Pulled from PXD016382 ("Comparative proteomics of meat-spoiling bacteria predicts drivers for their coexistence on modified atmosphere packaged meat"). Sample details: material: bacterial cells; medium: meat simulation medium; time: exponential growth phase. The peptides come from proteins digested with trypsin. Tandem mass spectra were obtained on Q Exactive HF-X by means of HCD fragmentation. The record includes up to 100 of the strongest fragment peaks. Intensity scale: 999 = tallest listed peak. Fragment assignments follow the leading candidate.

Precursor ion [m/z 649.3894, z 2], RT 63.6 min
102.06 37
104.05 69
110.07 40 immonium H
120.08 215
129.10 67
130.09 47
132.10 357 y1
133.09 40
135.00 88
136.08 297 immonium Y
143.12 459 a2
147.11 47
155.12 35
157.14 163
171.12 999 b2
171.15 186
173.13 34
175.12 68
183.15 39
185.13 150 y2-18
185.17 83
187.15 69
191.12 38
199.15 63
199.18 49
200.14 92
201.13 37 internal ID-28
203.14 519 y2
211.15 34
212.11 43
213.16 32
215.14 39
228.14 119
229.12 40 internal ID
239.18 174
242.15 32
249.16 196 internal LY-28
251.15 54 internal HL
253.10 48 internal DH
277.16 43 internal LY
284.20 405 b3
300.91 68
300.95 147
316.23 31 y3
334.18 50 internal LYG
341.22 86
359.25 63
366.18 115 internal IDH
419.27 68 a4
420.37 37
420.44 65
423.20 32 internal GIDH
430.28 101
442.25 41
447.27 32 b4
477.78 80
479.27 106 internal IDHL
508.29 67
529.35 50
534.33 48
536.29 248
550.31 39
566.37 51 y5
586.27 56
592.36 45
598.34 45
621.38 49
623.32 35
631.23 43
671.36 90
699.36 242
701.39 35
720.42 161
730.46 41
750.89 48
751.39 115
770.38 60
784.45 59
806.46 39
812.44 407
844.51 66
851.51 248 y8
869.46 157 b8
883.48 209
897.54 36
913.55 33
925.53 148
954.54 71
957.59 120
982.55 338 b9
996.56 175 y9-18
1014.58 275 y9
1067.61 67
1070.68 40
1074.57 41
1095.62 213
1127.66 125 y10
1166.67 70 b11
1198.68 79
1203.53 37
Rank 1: VALYGIDHLIAL (very high, 99%)
Mods: none; Chemical formula: C62H100N14O16; Calculated mass: 1296.7442 Da; Error: +15.5 ppm; Backbone bonds with an ion: 8 of 11